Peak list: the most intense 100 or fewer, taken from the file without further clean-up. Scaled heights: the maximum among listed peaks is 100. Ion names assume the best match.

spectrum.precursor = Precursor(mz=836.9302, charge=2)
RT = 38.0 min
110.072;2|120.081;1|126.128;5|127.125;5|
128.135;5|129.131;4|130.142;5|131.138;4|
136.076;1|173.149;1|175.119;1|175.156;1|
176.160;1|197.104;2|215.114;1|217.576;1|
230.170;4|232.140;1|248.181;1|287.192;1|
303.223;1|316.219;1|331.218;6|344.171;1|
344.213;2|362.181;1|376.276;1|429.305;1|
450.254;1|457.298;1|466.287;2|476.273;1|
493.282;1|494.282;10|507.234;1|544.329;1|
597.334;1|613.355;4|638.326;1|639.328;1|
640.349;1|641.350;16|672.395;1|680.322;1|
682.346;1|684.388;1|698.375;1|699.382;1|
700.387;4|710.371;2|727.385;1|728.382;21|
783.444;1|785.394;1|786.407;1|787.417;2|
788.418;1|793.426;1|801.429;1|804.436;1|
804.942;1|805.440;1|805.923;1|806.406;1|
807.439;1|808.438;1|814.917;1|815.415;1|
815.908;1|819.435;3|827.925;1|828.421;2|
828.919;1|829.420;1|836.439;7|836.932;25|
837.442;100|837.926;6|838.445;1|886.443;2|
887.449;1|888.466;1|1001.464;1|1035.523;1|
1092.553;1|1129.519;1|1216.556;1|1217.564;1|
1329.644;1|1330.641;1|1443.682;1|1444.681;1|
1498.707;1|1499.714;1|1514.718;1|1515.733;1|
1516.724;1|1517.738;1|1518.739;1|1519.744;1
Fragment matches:
- F immonium, 120.081
- reporter, 126.128
- reporter, 127.125
- reporter, 128.135
- reporter, 129.131
- reporter, 130.142
- reporter, 131.138
- y1, 175.119
- y2-NH3, 215.114
- intact tag, 230.170
- y2, 232.140
- a1, 316.219
- b1, 344.213
- y3-NH3, 362.181
- a2, 429.305
- b2, 457.298
- b3, 544.329
- y6, 638.326
- b4, 672.395
- y7, 785.394
- b5, 787.417
- b5 13C, 788.418
- precursor-H2O++, 827.925
- precursor-NH3++, 828.421
- precursor-NH3++ 13C, 828.919
- precursor-NH3++ 13C2, 829.420
- precursor++, 836.932
- y8, 886.443
- y8 13C, 887.449
- b6, 888.466
- y9, 1001.464
- b7, 1035.523
- b8, 1092.553
- y10, 1129.519
- y11, 1216.556
- y11 13C, 1217.564
- y12, 1329.644
- y12 13C, 1330.641
Peptide call: [TMT6plex]-NISQDTFGTTFGR
Reliability: 0.99
Other contenders: nothing close
Modified residues: a TMT 6/10/11-plex tag on the N-terminus; Elemental formula: C70[13C]4H114N19[15N]O24; Calculated monoisotopic mass: 1671.8419 Da; Share of listed intensity explained: 28%; Bonds covered: 10 of 12; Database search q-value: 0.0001; Order taken from the database: T9-F11

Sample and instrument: Derived from Rattus norvegicus. Sample details: material: adenohypophysis; multiplexed conditions: negative control and GnRH (gonadorelin) treated. Proteins were subjected to digestion with trypsin. Precursors were fragmented using HCD; instrument: Q Exactive HF.